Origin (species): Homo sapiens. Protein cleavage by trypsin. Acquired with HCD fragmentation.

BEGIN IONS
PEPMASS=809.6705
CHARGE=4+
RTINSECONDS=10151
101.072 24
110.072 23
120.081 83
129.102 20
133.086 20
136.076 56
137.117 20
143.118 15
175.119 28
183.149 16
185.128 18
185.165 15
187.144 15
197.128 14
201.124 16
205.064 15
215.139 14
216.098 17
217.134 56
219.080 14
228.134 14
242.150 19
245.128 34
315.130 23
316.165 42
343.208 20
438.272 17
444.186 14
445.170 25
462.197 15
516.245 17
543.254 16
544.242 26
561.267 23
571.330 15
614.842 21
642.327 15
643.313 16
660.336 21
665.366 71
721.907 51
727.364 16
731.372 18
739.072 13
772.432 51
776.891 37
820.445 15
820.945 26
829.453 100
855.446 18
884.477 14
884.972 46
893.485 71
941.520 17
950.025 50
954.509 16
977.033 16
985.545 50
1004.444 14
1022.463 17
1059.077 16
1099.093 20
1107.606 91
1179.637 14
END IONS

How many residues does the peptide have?
31 residues in total.

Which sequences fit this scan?
QGEFVVAM[+15.9949]GSPFALQNTITSGIVSSAQRPAR
Match confidence: firm
Could also be: n/a

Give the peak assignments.
101.072 a1 | 120.081 Imm-F | 175.119 y1 | 185.128 AL internal | 187.144 TI-CO internal | 197.128 TI-H2O internal | 205.064 M[+15.9949]G internal | 215.139 TI internal | 216.098 NT internal | 217.134 PF-CO internal | 219.080 AM[+15.9949] internal | 242.150 LQ internal | 245.128 PF internal | 315.130 b3 | 316.165 PFA internal | 343.208 y3 | 444.186 b4-H2O | 445.170 b4-NH3 | 462.197 b4 | 543.254 b5-H2O | 544.242 b5-NH3 | 561.267 b5 | 571.330 y11^2 | 614.842 y12^2 | 642.327 b6-H2O | 643.313 b6-NH3 | 660.336 b6 | 665.366 y13^2 | 721.907 y14^2 | 731.372 b7 | 772.432 y15^2 | 820.445 y16-H2O^2 | 820.945 y16-NH3^2 | 829.453 y16^2 | 855.446 y8-NH3 | 884.477 y17-H2O^2 | 884.972 y17-NH3^2 | 893.485 y17^2 | 941.520 y18-NH3^2 | 950.025 y18^2 | 954.509 y9-NH3 | 977.033 y19-NH3^2 | 985.545 y19^2 | 1004.444 b10-H2O | 1022.463 b10 | 1059.077 y20^2 | 1099.093 y21-NH3^2 | 1107.606 y21^2 | 1179.637 y23^2

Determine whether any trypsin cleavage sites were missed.
Zero.

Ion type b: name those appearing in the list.
b3, b4, b5, b6, b7 and b10.

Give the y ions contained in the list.
y1, y3, y11, y12, y13, y14, y15, y16, y17, y18, y19, y20, y21 and y23.